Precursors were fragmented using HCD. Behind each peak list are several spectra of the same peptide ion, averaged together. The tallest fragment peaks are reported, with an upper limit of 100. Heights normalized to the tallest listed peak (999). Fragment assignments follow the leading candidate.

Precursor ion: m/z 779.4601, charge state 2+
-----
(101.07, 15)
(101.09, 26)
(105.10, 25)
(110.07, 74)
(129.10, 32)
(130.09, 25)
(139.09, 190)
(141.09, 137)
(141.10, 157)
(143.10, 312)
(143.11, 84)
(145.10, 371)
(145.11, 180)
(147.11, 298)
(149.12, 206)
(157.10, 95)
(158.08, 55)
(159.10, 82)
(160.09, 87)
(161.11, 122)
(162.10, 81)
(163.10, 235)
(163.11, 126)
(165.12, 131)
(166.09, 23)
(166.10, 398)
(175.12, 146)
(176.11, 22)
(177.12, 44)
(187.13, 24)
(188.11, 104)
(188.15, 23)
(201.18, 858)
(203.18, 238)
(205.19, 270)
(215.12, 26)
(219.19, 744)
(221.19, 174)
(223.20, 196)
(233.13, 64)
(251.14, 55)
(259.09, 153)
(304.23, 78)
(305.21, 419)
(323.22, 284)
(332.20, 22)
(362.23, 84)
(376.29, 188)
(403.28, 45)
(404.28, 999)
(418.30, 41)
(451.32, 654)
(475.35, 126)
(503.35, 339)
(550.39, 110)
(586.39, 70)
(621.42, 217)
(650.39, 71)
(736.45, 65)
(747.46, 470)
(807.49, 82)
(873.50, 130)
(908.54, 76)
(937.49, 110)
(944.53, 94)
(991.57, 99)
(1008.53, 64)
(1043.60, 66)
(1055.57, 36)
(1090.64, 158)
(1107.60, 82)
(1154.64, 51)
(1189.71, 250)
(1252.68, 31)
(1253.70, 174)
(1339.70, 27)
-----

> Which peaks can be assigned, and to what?
| m/z | ion |
|---|---|
| 451.32 | y1 +K(itraq8) |
| 550.39 | y2 +V |
| 621.42 | y3 +A |
| 736.45 | y4 +D |
| 807.49 | y5 +A |
| 908.54 | y6 +T |
| 1055.57 | y7 +M(ox) |
| 1154.64 | y8 +V |
| 404.28 | b1 +(itraq8)-V |
| 503.35 | b2 +V |
| 650.39 | b3 +M(ox) |
| 937.49 | b6 +TAD |
| 1008.53 | b7 +A |
| 1107.60 | b8 +V |
| 991.57 | y7-CH4SO |
| 1090.64 | y8-CH4SO |
| 586.39 | b3-CH4SO |
| 873.50 | b6-CH4SO |
| 944.53 | b7-CH4SO |
| 1043.60 | b8-CH4SO |
| 376.29 | a1 |
| 475.35 | a2 |
| 747.46 | parent-CH4SO^2 |
| 305.21 | intact tag |

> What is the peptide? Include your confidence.
1. (itraq8)-VVM(ox)TADAVK(itraq8), almost certain, 99%

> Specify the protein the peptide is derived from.
Large ribosomal subunit protein uL4 (rplD, P60723), residues 186 to 194.